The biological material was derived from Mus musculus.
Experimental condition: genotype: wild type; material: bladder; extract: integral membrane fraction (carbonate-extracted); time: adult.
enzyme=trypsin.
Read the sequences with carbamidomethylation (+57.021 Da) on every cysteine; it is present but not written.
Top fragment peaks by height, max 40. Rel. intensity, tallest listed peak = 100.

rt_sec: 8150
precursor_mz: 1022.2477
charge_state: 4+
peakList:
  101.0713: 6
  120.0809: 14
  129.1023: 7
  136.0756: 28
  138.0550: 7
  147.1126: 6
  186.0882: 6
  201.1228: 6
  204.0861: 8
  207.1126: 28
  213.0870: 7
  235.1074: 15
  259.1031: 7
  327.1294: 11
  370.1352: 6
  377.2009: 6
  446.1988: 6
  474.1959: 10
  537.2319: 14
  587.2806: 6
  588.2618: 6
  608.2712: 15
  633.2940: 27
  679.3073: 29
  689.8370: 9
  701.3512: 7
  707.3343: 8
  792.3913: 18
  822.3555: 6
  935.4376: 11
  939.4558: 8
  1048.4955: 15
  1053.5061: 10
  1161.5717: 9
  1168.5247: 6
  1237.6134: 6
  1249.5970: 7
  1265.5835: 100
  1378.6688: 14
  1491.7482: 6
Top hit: AYSGSQIDILIDQGKDDEFLSNGQLLPDNFIAACTEK
Conf.: 90%
Modifications: only the fixed ones | Elemental formula: C178H277N45O63S | Calculated monoisotopic mass: 4084.9576 Da | Precursor error: +1.0 ppm | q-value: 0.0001 | Taxon: Mus musculus
Assigned peaks: Q immonium 101.0713 | F immonium 120.0809 | y_1-H2O 129.1023 | Y immonium 136.0756 | y_1 147.1126 | internal QG 186.0882 | internal LS 201.1228 | a_2 207.1126 | internal PD 213.0870 | b_2 235.1074 | internal SNG 259.1031 | internal PDN 327.1294 | y_3 377.2009 | internal PDNF 474.1959 | y_4 537.2319 | internal PDNFI 587.2806 | y_5 608.2712 | y_11++ 633.2940 | y_6 679.3073 | y_12++ 689.8370 | b_7 707.3343 | y_7 792.3913 | b_8 822.3555 | b_9 935.4376 | y_8 939.4558 | b_19++ 1048.4955 | y_9 1053.5061 | y_10 1168.5247 | y_11 1265.5835 | y_12 1378.6688 | y_13 1491.7482